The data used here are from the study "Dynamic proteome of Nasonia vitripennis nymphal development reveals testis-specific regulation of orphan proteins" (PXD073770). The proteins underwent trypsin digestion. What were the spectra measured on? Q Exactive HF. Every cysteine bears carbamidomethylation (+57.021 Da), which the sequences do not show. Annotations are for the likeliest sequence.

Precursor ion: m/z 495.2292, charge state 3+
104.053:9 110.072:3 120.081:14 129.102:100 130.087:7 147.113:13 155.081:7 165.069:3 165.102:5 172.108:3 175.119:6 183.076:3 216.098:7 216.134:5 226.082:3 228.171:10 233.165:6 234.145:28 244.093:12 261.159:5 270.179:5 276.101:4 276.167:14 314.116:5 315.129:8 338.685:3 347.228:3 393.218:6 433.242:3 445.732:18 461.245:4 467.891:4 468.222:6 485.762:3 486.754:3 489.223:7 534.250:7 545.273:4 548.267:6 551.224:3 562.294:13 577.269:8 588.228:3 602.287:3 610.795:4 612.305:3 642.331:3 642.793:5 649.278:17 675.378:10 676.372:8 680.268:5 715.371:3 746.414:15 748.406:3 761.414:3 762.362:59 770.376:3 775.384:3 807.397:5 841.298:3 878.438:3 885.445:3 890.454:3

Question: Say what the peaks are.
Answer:
mz,ion
104.053,immonium M
129.102,y1-H2O
130.087,y1-NH3
147.113,y1
172.108,a2
183.076,b2-NH3
216.134,y2-H2O
234.145,y2
314.116,b3-NH3
315.129,DQA internal
338.685,y6++
433.242,y4
489.223,p-H2O+++
545.273,y10-CH4SO++
548.267,y5
577.269,y10++
588.228,b5-H2O
610.795,y11-CH4SO++
642.793,y11++
676.372,y6
807.397,y7
878.438,y8

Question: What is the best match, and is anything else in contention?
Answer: QAMM[+15.9949]QAMKDQASK
Chance of being right: 98%
Probably mixed in: VKLDEETR, 2+, precursor 495.27. Ions: y1 175.119, b2 228.171, y2 276.167, y4 534.250, y5 649.278, y6 762.362, y7 890.454